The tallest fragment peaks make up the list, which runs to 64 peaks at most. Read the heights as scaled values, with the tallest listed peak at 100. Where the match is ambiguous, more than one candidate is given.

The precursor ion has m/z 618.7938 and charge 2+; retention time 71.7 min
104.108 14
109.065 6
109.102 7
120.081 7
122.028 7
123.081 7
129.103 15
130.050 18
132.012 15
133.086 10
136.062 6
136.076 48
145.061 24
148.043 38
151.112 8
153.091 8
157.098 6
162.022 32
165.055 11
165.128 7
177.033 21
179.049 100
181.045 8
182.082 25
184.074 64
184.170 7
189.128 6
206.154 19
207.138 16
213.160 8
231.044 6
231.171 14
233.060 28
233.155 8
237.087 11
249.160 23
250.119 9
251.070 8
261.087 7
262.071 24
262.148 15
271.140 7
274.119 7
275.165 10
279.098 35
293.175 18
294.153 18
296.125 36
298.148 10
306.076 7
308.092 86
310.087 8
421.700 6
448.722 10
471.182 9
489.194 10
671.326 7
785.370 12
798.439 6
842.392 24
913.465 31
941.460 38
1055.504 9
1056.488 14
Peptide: DWRNVNGVNY
Confidence: 99%
Modified residues: none
Monoisotopic mass: 1235.5683 Da
Precursor error: +3.8 ppm
Share of listed intensity explained: 25%
Bond coverage: 5 of 9
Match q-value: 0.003
Measured neutral mass: 1235.573 Da
Order taken from the database: D1-V5
Explained peaks:
m/z 136.076: immonium Y
m/z 182.082: y1
m/z 271.140: VNG internal
m/z 274.119: a2
m/z 279.098: y2-17
m/z 296.125: y2
m/z 421.700: b7^2
m/z 671.326: b5
m/z 785.370: b6
m/z 842.392: b7
m/z 913.465: a8
m/z 941.460: b8
m/z 1055.504: b9

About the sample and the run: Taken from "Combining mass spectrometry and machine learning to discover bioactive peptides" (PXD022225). Origin (species): Mus musculus. Experimental condition: material: liver; strain: C57BL/KS; genotype: Lepr db/+; health: lean control; time: age 15 weeks. The peptides under study were measured in the absence of a protease digestion step. Fragmented by HCD.